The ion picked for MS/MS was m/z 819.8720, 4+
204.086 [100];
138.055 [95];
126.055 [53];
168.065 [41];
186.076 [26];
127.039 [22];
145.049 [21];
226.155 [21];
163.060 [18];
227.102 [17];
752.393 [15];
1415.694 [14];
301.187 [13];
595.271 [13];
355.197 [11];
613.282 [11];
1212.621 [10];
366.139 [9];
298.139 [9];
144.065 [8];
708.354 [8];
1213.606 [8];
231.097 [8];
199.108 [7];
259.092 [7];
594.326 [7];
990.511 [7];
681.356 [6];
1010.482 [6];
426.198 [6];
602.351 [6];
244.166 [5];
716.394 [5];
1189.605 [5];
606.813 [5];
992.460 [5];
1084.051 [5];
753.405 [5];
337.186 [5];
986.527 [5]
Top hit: no peptide assigned
Observed mass: 3275.459 Da

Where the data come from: The biological material was derived from Mus musculus. Protease for the digest: trypsin. Instrument for these spectra: LTQ Orbitrap Velos.